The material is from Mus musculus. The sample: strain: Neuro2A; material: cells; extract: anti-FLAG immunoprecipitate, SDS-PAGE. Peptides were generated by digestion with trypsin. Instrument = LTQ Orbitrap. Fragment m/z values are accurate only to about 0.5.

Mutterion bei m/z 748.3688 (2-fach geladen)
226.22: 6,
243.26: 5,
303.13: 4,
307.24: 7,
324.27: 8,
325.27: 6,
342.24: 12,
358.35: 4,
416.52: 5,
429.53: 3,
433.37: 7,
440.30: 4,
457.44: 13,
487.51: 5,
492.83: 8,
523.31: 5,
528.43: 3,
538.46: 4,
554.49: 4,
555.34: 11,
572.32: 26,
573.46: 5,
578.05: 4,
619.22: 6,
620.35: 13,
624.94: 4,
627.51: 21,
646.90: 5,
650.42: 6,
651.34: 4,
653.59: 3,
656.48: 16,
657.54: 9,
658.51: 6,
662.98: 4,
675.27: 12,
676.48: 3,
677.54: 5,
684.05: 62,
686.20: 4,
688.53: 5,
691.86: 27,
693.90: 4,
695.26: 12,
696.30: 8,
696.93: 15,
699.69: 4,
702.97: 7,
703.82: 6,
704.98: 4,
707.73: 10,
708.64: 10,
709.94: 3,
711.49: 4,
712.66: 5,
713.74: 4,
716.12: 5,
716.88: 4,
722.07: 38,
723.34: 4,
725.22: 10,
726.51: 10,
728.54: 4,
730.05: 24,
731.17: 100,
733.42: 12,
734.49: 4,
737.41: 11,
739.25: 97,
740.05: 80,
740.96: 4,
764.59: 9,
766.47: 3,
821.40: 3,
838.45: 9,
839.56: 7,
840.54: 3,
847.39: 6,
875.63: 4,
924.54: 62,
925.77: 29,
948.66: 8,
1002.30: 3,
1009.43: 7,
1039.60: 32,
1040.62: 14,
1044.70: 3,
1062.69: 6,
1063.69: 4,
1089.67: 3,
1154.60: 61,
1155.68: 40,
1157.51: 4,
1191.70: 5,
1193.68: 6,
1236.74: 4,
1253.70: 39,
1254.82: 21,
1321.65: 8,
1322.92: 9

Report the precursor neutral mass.
In daltons, 1494.723, from (m/z − 1.00728) × 2.

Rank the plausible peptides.
NKVDDC[+57.0215]NYAIKR
Certainty: 99%
Other contenders: nothing close

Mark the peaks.
m/z 487.51: y4
m/z 650.42: y5
m/z 764.59: y6
m/z 924.54: y7
m/z 1039.60: y8
m/z 1154.60: y9
m/z 1253.70: y10
m/z 627.51: y10^2
m/z 243.26: b2
m/z 342.24: b3
m/z 457.44: b4
m/z 572.32: b5
m/z 1009.43: b8
m/z 1193.68: b10
m/z 1321.65: b11
m/z 226.22: b2-NH3
m/z 324.27: b3-H2O
m/z 440.30: b4-NH3
m/z 555.34: b5-NH3
m/z 739.25: precursor-H2O^2
m/z 573.46: b5 isotope
m/z 1040.62: y8 isotope
m/z 1155.68: y9 isotope
m/z 1254.82: y10 isotope

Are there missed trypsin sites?
2 skipped, after K2 and K11.

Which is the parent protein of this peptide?
Eukaryotic translation initiation factor 2-alpha kinase 3 (Eif2ak3, Q9Z2B5), residues 608 to 619.

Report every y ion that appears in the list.
y4, y5, y6, y7, y8, y9 and y10.

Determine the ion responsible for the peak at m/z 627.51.
Peak m/z 627.51 -> y10^2: the last 10 residues (VDDCNYAIKR), charge 2+.